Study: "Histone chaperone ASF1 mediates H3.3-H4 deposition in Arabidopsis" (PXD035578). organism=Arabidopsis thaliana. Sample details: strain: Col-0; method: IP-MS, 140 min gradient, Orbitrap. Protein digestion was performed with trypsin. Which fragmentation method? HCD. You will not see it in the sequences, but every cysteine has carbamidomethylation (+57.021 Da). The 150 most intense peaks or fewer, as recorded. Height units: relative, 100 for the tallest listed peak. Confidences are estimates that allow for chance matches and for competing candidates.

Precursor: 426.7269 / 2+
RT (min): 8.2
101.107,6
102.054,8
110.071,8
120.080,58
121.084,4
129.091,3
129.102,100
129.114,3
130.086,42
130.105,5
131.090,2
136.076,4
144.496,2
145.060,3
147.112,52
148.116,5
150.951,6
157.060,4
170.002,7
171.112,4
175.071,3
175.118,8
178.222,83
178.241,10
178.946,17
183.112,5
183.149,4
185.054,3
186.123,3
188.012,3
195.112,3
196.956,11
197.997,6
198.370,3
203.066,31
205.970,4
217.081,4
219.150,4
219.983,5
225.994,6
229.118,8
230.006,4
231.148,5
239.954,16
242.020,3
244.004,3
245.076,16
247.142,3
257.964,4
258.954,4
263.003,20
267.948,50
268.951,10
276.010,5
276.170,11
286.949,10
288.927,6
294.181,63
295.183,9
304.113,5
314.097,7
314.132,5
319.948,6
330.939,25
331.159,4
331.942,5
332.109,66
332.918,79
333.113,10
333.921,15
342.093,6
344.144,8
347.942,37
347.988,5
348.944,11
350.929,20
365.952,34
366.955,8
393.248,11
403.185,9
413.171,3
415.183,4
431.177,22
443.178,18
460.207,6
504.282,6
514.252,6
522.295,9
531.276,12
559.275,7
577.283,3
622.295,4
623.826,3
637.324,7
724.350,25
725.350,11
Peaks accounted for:
ion	m/z
a1+	101.107
imm E	102.054
imm F	120.080
imm F 13C	121.084
y1-H2O+	129.102
y1-NH3+	130.086
y1-H2O+ 13C	130.105
y1-NH3+ 13C	131.090
y1+	147.112
y1+ 13C	148.116
y2-H2O+	276.170
y2+	294.181
y2+ 13C	295.183
int SDE-H2O	314.097
b3-NH3+	314.132
b3+	331.159
int SDE	332.109
int SDE 13C	333.113
int DEV	344.144
y3+	393.248
int SDEV	431.177
b4-NH3+	443.178
b4+	460.207
y4-H2O+	504.282
y4+	522.295
a5+	531.276
b5+	559.275
y5+	637.324
y6+	724.350
y6+ 13C	725.350
Leading candidate: KSDEVFK
Confidence: 0.99
Modified residues: none; Formula: C38H61N9O13; Precursor mass error: +0.4 ppm; Explained intensity: 46%; Cleavages seen: 6 of 6; Precursor neutral mass: 851.439 Da